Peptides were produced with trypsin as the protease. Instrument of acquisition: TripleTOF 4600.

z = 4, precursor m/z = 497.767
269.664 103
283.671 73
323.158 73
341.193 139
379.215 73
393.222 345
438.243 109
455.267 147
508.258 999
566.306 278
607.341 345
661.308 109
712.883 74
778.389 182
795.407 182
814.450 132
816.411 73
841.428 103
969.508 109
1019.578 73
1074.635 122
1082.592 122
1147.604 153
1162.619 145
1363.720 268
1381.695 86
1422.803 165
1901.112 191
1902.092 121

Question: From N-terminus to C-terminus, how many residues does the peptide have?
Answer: 17 residues in total.

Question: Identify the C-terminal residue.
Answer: The residue is arginine (R).

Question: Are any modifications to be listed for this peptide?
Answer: No modifications to list.

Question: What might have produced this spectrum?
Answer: SPRPQPDKLQFSVDAFR
Confidence: very strong

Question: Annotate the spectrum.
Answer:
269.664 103 ?
283.671 73 ?
323.158 73 ?
341.193 139 b3
379.215 73 ?
393.222 345 y3
438.243 109 b4
455.267 147 ?
508.258 999 y4
566.306 278 b5
607.341 345 ?
661.308 109 ?
712.883 74 ?
778.389 182 b7
795.407 182 ?
814.450 132 ?
816.411 73 ?
841.428 103 y7
969.508 109 ?
1019.578 73 b9
1074.635 122 ?
1082.592 122 ?
1147.604 153 b10
1162.619 145 ?
1363.720 268 b12-H2O
1381.695 86 ?
1422.803 165 ?
1901.112 191 ?
1902.092 121 ?

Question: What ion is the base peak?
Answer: Peak at m/z 508.258, assigned y4: the last 4 residues (DAFR), charge 1+.